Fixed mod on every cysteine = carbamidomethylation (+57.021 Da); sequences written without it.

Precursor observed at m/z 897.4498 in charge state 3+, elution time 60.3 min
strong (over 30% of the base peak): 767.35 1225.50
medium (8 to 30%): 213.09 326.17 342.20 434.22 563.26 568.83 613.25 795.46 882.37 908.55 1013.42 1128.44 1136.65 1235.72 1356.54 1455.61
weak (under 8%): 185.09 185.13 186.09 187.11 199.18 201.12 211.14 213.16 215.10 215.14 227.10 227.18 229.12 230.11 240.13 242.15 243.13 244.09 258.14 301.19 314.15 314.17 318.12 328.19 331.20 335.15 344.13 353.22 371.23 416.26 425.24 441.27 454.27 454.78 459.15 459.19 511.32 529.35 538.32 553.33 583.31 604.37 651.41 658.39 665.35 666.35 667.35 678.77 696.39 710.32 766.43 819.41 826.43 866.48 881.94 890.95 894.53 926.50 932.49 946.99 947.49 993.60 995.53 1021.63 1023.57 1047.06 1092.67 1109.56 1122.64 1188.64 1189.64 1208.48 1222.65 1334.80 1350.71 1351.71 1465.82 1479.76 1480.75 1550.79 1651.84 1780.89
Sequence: IEKPDLVLLDVVMPDMDGFEVCR
Probability: 0.99
Precursor error: +4.1 ppm; Share of listed intensity explained: 73%; Source protein: Stage 0 sporulation protein A homolog (Cthe_1805, A3DGE7); Location: 45-67; Organism: Acetivibrio thermocellus; Residues whose order the peaks leave open: I1-E2, P4-D5, G18-F19, C22-R23
Labelled peaks: 185.09 [internal PD-CO], 187.11 [internal DV-CO], 199.18 [internal LL-CO], 201.12 [internal DL-CO], 213.09 [internal PD], 213.16 [internal LV], 215.10 [internal DV], 215.14 [a2], 227.18 [internal LL], 229.12 [internal DL], 240.13 [internal EK-H2O], 243.13 [b2], 258.14 [internal EK], 314.17 [internal DVV], 318.12 [y2-NH3], 326.17 [internal PDL], 328.19 [internal DLV], 335.15 [y2], 342.20 [internal LLD], 344.13 [internal MPD], 353.22 [b3-H2O], 371.23 [b3], 425.24 [internal PDLV], 434.22 [y3], 441.27 [internal DLVL], 454.27 [internal KPDL], 454.78 [b8^2+], 459.15 [internal PDMD], 511.32 [b9^2+], 538.32 [internal PDLVL], 563.26 [y4], 568.83 [b10^2+], 583.31 [b5], 613.25 [y10^2+], 651.41 [internal PDLVLL], 678.77 [y11^2+], 696.39 [b6], 767.35 [y6], 795.46 [b7], 882.37 [y7], 908.55 [b8], 1013.42 [y8], 1021.63 [b9], 1128.44 [y9], 1136.65 [b10], 1208.48 [y10-NH3], 1225.50 [y10], 1235.72 [b11], 1334.80 [b12], 1356.54 [y11], 1455.61 [y12]

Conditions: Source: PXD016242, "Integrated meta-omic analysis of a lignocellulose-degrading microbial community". Recorded for this sample: organism: SEM1b microbial consortium (Ruminiclostridium thermocellum, Coprothermobacter proteolyticus, Methanothermobacter thermautotrophicus and others); material: cells from culture; medium: spruce cellulose medium; time: 13 h. Proteins were proteolysed with trypsin. Setup: Q Exactive, HCD.